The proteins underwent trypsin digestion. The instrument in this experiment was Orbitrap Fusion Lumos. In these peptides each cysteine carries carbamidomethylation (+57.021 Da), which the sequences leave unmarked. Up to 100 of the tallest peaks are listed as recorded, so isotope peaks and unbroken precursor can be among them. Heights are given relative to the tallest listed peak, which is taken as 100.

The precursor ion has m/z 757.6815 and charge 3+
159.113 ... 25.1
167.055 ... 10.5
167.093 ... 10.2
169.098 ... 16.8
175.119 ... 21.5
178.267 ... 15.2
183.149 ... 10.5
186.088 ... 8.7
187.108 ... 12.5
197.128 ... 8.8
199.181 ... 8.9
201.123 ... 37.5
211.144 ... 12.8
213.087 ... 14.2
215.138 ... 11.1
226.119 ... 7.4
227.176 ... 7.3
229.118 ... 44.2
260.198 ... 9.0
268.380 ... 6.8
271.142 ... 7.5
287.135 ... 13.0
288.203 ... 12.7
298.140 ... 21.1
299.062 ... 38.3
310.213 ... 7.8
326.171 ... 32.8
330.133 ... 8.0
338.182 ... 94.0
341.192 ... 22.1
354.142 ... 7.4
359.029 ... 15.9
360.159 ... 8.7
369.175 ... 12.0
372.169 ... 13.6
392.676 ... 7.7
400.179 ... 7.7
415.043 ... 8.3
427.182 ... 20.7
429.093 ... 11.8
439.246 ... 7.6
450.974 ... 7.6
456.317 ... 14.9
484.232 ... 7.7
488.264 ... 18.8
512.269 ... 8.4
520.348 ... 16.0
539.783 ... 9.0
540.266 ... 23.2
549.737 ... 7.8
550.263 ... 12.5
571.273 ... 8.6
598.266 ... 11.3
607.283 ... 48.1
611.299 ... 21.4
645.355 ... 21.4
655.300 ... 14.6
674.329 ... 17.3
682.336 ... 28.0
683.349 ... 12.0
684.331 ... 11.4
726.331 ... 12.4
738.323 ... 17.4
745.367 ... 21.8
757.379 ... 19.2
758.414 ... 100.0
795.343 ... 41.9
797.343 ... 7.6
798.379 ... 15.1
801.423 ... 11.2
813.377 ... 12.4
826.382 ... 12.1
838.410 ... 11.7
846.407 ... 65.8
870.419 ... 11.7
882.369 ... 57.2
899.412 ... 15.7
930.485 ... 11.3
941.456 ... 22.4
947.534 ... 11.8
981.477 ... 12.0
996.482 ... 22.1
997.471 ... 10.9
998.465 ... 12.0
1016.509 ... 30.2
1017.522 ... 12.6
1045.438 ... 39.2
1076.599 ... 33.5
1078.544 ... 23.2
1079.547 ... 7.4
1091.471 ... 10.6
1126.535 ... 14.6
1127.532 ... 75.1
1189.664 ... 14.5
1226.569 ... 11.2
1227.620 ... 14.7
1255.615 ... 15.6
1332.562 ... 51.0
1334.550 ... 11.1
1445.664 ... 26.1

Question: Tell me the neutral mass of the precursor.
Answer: From (m/z − 1.00728) × 3 we get 2270.023 Da.

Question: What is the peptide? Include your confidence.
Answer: VEMITDHIGMVYSGMGPDYR
Estimated confidence: 0.99

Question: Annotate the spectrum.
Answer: y1 = 175.119 | a2 = 201.123 | b2 = 229.118 | y2 = 338.182 | internal-TDH = 354.142 | b3 = 360.159 | y4 = 550.263 | y5 = 607.283 | y6 = 738.323 | y7 = 795.343 | a7 = 798.379 | b7 = 826.382 | y8 = 882.369 | b9 = 996.482 | y9 = 1045.438 | b10 = 1127.532 | y12 = 1332.562 | y13 = 1445.664

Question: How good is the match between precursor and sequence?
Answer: Error +2.5 ppm vs. calculated m/z 757.6796.

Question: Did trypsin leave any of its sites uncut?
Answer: Missed cleavages: none.